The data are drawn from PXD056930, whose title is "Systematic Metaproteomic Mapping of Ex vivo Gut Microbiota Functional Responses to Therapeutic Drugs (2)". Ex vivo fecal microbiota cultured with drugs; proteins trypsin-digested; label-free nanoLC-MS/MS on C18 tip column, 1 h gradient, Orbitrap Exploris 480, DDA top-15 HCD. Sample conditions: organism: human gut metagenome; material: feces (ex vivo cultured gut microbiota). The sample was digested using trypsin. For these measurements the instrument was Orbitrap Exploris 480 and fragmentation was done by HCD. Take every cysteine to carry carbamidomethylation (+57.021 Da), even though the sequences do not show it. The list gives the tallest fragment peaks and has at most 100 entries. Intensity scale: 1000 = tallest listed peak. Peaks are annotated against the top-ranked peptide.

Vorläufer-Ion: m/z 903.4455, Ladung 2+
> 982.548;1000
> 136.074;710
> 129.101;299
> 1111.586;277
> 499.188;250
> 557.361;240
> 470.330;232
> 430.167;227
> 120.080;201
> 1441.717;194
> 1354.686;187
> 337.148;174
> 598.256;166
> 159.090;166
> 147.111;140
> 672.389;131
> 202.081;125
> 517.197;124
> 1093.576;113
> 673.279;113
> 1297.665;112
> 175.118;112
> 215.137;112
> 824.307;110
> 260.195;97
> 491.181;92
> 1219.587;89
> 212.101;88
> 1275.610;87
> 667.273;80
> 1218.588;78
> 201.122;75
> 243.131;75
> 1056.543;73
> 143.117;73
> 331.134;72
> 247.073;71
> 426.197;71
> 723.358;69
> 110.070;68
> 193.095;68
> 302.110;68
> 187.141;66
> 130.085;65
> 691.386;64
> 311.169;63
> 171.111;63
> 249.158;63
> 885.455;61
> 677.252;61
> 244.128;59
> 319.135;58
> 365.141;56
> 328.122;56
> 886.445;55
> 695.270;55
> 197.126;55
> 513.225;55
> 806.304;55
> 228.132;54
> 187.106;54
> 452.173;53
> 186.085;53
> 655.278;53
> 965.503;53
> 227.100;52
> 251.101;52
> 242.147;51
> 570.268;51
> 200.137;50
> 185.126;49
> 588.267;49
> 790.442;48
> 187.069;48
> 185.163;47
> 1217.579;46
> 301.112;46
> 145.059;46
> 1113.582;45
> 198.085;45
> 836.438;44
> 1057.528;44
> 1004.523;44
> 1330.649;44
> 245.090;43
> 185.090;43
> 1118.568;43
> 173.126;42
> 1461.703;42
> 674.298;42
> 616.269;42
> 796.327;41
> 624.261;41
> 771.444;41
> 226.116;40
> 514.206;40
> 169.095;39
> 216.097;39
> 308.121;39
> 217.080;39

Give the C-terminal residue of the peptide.
K = lysine.

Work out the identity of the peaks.
147.111 (y1 +K), 260.195 (y2 +L), 470.330 (y4 +PI), 557.361 (y5 +S), 672.389 (y6 +D), 982.548 (y9 +PNV), 1111.586 (y10 +E), 1297.665 (y11 +W), 1354.686 (y12 +G), 1441.717 (y13 +S), 145.059 (b2 +SG), 202.081 (b3 +G), 365.141 (b4 +Y), 452.173 (b5 +S), 695.270 (b7 +GW), 824.307 (b8 +E), 129.101 (y1-H2O), 130.085 (y1-NH3), 1093.576 (y10-H2O), 491.181 (b6-H2O), 806.304 (b8-H2O), 337.148 (a4), 667.273 (a7), 185.090 (int SP), 212.101 (int PN), 227.100 (int EP), 251.101 (int YS), 308.121 (int GYS), 311.169 (int PNV), 426.197 (int PNVD), 513.225 (int PNVDS), 136.074 (imm(Y)), 159.090 (imm(W))

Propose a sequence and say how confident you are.
SGGYSGWEPNVDSPILK [high]